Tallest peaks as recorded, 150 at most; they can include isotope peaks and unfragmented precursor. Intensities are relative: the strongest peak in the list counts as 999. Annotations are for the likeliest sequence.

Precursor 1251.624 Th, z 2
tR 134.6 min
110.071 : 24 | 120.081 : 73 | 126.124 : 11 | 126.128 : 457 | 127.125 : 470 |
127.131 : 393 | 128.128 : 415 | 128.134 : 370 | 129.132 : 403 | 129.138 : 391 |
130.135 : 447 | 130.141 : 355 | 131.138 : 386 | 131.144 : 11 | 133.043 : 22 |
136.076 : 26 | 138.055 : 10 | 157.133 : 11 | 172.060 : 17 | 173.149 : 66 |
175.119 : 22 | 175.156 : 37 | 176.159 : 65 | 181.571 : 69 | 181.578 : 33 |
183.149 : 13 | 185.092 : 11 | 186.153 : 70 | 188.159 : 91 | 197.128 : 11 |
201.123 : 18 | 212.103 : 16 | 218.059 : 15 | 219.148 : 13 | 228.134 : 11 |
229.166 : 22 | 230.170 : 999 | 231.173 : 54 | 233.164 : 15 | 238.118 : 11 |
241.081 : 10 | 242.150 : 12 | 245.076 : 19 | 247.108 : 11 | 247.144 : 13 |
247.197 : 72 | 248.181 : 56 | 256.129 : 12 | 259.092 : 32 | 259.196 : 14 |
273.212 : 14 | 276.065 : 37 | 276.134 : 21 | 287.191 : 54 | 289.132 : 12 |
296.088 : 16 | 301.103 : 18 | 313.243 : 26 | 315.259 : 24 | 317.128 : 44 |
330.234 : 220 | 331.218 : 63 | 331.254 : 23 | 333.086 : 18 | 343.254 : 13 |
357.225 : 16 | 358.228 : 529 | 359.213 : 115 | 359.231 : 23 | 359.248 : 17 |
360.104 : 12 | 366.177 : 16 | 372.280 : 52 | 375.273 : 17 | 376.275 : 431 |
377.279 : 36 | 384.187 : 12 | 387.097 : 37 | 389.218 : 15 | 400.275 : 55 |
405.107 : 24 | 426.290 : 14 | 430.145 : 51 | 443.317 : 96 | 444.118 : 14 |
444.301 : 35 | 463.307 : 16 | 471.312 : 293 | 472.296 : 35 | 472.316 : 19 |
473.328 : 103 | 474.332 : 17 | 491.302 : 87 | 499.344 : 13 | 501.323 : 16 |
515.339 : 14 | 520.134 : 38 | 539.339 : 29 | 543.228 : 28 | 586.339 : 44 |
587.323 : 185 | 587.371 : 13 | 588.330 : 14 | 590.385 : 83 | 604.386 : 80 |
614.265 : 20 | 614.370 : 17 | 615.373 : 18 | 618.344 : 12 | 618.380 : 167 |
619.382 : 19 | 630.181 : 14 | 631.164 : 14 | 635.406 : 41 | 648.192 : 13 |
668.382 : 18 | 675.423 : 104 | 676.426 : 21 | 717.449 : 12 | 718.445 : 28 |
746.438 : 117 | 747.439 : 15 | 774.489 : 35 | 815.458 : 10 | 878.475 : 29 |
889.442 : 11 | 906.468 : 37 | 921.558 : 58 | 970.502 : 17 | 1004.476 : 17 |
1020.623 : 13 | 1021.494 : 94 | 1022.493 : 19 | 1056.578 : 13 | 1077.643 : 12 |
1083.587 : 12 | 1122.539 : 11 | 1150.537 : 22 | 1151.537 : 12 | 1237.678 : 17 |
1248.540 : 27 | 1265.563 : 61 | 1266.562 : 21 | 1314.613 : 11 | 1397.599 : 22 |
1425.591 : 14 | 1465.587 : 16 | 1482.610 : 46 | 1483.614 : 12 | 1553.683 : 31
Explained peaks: 120.081 [imm. F], 126.124 [reporter ion], 126.128 [reporter ion], 127.125 [reporter ion], 127.131 [reporter ion], 128.128 [reporter ion], 128.134 [reporter ion], 129.132 [reporter ion], 129.138 [reporter ion], 130.135 [reporter ion], 130.141 [reporter ion], 131.138 [reporter ion], 131.144 [reporter ion], 133.043 [imm. C(cam)], 218.059 [internal C[Carbamidomethyl]G], 219.148 [internal VF-CO], 230.170 [tag ion], 231.173 [tag ion iso1], 245.076 [internal DE], 247.144 [internal VF], 276.065 [internal C[Carbamidomethyl]D], 276.134 [internal FQ], 317.128 [internal C[Carbamidomethyl]GV], 330.234 [a1], 333.086 [internal DC[Carbamidomethyl]G], 358.228 [b1], 359.231 [b1 iso1], 359.248 [y1-NH3], 360.104 [internal DED], 376.275 [y1], 377.279 [y1 iso1], 387.097 [internal C[Carbamidomethyl]DE-H2O], 389.218 [internal LFQ], 405.107 [internal C[Carbamidomethyl]DE], 443.317 [a2], 471.312 [b2], 472.316 [b2 iso1], 491.302 [y2], 520.134 [internal C[Carbamidomethyl]DED], 590.385 [a3], 604.386 [y3], 618.380 [b3], 619.382 [b3 iso1], 675.423 [y4], 676.426 [y4 iso1], 718.445 [a4], 746.438 [b4], 747.439 [b4 iso1], 774.489 [y5], 878.475 [a5], 889.442 [b5-NH3], 906.468 [b5], 921.558 [y6], 1004.476 [b6-NH3], 1020.623 [y7], 1021.494 [b6], 1022.493 [b6 iso1], 1077.643 [y8], 1122.539 [a7], 1150.537 [b7], 1151.537 [b7 iso1], 1237.678 [y9], 1248.540 [b8-NH3], 1265.563 [b8], 1266.562 [b8 iso1], 1397.599 [a9], 1425.591 [b9], 1465.587 [b10-NH3], 1482.610 [b10], 1483.614 [b10 iso1]
Proposed peptide: [TMT6plex]-QLFQC[Carbamidomethyl]DEDC[Carbamidomethyl]GVFVALDK[TMT6plex] 0.99
Molecular formula: C104[13C]8H174N24[15N]2O34S2 | Cleavages seen: 16 of 16 | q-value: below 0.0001 | Source protein: Ubiquitin carboxyl-terminal hydrolase CYLD (Cyld, Q80TQ2) | Location: 185-201 | Organism: Mus musculus | Precursor neutral mass: 2501.233 Da
Looks chimeric with: [TMT6plex]-EIDPGTQLYTVTSSLEYK[TMT6plex] [z=2] - 472.296 [b2], 539.339 [y2], 587.323 [b3], 668.382 [y3], 970.502 [b7], 1056.578 [y7], 1083.587 [b8]

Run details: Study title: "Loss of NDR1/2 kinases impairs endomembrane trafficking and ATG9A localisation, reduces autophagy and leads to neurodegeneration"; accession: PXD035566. The sample was obtained from Mus musculus. Experimental condition: strain: C57BL/6J background; material: hippocampus; time: postnatal day 20; extract: total proteome (phospho-enrichment flow-through), high-pH reversed-phase fraction; tmt mix: 5 control and 5 Ndr1/2 double knockout hippocampi; fraction: high-pH fraction 4. Proteolytic enzyme: trypsin. Instrument and fragmentation method: Orbitrap Eclipse, HCD.